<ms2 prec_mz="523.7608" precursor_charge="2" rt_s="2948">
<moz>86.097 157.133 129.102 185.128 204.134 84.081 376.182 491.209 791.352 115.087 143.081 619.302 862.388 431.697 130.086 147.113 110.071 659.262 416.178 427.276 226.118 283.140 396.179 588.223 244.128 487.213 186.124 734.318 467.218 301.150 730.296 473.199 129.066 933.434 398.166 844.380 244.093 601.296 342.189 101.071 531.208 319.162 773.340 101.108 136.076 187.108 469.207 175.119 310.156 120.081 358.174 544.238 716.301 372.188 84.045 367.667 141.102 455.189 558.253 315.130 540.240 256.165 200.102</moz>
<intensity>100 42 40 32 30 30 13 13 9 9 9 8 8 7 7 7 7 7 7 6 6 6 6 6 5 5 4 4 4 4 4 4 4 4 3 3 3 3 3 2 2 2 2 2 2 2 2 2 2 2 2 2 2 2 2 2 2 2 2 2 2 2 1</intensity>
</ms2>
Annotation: 86.097 [L/I immonium], 157.133 [a2], 129.102 [y1-H2O], 185.128 [b2], 204.134 [y2], 84.081 [K-NH3 immonium], 376.182 [y4], 491.209 [y5], 791.352 [y8], 115.087 [AA-CO internal], 143.081 [AA internal], 619.302 [y6], 862.388 [y9], 431.697 [y9^2], 130.086 [y1-NH3], 147.113 [y1], 416.178 [GDKD internal], 396.179 [y8^2], 244.128 [DK internal], 186.124 [y2-H2O], 467.218 [y10^2], 301.150 [y3-H2O], 473.199 [y5-H2O], 129.066 [AG internal], 933.434 [y10], 844.380 [y9-H2O], 244.093 [AGD internal], 601.296 [y6-H2O], 101.071 [AG-CO internal], 319.162 [y3], 773.340 [y8-H2O], 101.108 [K immonium], 187.108 [y2-NH3], 310.156 [y6^2], 358.174 [y4-H2O], 372.188 [AGDK internal], 367.667 [y7^2], 315.130 [AAGD internal], 256.165 [b3], 200.102 [AAG internal]
Possible sequences:
- LAAGDKDGDGK (confidence 99%)
PTMs: none | Precursor error: +2.9 ppm | Explained intensity: 84% | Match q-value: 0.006 | Protein match: Parvalbumin alpha (Pvalb, P32848) | Position in protein: 87-97 | Organism: Mus musculus | Peptide ends: one end was not made by the enzyme

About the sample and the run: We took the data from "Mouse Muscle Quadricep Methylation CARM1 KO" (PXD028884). The sample comes from Mus musculus. Conditions of this sample: material: quadriceps muscle; genotype: CARM1 muscle knockout; extract: monomethyl arginine immunoaffinity enrichment. Digested with trypsin. Precursors were fragmented using HCD; instrument: Q Exactive HF.